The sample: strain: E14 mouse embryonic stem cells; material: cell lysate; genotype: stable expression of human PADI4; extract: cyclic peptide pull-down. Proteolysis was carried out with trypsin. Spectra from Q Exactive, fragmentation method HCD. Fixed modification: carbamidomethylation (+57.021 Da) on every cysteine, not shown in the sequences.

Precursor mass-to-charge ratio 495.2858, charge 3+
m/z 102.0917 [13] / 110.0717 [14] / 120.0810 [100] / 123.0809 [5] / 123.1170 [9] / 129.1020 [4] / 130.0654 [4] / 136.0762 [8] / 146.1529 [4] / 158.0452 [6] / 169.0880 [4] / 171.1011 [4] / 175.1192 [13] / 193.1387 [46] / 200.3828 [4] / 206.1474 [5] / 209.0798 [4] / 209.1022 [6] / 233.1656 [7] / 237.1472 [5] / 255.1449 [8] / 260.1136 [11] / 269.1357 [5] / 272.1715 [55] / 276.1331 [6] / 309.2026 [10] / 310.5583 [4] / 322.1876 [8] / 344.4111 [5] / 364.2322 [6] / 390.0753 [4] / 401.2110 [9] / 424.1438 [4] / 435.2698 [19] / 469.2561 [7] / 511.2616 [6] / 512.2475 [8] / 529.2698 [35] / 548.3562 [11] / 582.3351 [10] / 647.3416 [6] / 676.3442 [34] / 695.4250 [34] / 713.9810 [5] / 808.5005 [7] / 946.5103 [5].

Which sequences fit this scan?
ILHALFLFQEPR
Conf.: very high

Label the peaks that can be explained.
* 175.1192 = y1
* 272.1715 = y2
* 401.2110 = y3
* 529.2698 = y4
* 676.3442 = y5
* 364.2322 = b3
* 435.2698 = b4
* 548.3562 = b5
* 695.4250 = b6
* 808.5005 = b7
* 255.1449 = y2-NH3
* 511.2616 = y4-H2O
* 512.2475 = y4-NH3
* 209.1022 = int(HA)
* 276.1331 = int(FQ)
* 322.1876 = int(LHA)
* 469.2561 = int(HALF)
* 110.0717 = imm H
* 120.0810 = imm F